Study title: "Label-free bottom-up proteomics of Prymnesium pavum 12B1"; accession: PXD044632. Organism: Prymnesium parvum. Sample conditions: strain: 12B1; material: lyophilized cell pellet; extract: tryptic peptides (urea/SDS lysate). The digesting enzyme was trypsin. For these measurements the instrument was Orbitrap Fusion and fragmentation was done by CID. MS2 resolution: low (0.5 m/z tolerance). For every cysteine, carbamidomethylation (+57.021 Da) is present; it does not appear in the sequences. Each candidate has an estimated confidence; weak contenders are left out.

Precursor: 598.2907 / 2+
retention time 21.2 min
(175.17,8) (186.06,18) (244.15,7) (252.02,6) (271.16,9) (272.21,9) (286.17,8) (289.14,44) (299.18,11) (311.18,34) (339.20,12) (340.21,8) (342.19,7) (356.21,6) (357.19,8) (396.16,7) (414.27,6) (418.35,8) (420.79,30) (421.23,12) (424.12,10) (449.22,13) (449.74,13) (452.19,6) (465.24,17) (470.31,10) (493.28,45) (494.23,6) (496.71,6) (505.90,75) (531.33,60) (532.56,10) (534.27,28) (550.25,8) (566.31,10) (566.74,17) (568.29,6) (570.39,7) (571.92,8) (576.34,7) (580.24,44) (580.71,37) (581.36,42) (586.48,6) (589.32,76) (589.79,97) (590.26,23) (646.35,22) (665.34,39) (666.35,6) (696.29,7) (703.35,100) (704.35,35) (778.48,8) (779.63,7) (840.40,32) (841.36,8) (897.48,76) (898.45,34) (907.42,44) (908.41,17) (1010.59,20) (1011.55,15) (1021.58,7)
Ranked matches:
1. GQLGHGDLENR, near certain
Theoretical neutral mass: 1194.5741 Da; Error: -6.1 ppm; Explained intensity: 65%; Bond coverage: 9 of 10; Organism: Prymnesium parvum; Precursor neutral mass: 1194.567 Da; Order not shown by the fragments: G1-Q2
Peak identities: 175.17 is y1+, 289.14 is y2+, 418.35 is y3+, 531.33 is y4+, 646.35 is y5+, 703.35 is y6+, 840.40 is y7+, 420.79 is y7++, 897.48 is y8+, 449.22 is y8++, 1010.59 is y9+, 505.90 is y9++, 186.06 is b2+, 299.18 is b3+, 356.21 is b4+, 493.28 is b5+, 550.25 is b6+, 665.34 is b7+, 778.48 is b8+, 907.42 is b9+, 1021.58 is b10+, 272.21 is y2-NH3+, 339.20 is b4-NH3+, 465.24 is a5+, 271.16 is a3+ or y2-H2O+, 589.32 is prec-H2O++, 494.23 is b5+ isotope, 666.35 is b7+ isotope, 704.35 is y6+ isotope, 841.36 is y7+ isotope, 898.45 is y8+ isotope, 908.41 is b9+ isotope, 1011.55 is y9+ isotope